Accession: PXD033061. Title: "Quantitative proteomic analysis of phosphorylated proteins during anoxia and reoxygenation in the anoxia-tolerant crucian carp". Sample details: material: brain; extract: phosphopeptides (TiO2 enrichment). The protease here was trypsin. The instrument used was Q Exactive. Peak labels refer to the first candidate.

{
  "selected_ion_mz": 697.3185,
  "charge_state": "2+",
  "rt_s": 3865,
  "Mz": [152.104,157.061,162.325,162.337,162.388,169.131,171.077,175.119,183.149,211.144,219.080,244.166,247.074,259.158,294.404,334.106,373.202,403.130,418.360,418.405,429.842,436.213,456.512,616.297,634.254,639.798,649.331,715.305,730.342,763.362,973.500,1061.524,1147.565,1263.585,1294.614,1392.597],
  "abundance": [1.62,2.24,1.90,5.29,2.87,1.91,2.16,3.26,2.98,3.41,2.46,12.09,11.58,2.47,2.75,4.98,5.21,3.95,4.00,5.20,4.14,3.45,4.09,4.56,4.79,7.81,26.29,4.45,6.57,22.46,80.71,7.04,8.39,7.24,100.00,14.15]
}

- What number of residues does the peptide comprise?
  Residue count: 12.

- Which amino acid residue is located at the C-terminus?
  That is lysine (K).

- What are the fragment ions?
  244.17: y2
616.30: y5
763.36: y6
973.50: y8
1147.57: y10
247.07: b2
334.11: b3
403.13: b4-H2O
219.08: a2
183.15: internal PI-CO
211.14: internal PI
730.34: internal PIFDQE

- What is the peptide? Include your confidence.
  MDSSPIFDQEPK - 0.99

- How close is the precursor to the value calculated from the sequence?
  The calculated m/z is 697.3188, so the error is -0.5 ppm.